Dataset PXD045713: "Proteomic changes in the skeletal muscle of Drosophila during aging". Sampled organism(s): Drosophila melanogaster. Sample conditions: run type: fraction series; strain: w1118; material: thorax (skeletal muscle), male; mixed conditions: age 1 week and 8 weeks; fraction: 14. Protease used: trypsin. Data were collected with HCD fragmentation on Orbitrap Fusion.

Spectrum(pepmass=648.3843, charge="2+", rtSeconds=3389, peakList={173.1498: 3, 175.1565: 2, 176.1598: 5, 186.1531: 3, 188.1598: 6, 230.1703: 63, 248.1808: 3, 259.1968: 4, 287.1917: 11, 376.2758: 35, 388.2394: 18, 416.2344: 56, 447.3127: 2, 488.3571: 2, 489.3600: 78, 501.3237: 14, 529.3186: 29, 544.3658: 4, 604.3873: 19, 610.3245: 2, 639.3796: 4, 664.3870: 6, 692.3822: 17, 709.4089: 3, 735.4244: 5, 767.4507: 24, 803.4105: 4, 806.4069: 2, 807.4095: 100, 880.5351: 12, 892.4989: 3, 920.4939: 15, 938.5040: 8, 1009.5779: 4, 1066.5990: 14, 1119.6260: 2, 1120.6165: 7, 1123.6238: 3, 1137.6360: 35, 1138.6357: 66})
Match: [TMT6plex]-GELYDLK[TMT6plex] (prob. 99%)
Mods: a TMT 6/10/11-plex tag on the N-terminus and a TMT 6/10/11-plex tag on K7
Precursor mass error: +0.2 ppm
Cleavages seen: 6 of 6
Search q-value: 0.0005
Peak labels:
tag ion 230.1703
a1 259.1968
b1 287.1917
y1 376.2758
a2 388.2394
b2 416.2344
y2 489.3600
a3 501.3237
b3 529.3186
y3 604.3873
prec-H2O^2 639.3796
a4 664.3870
b4 692.3822
y4 767.4507
b5 807.4095
y5 880.5351
a6 892.4989
b6 920.4939
y6 1009.5779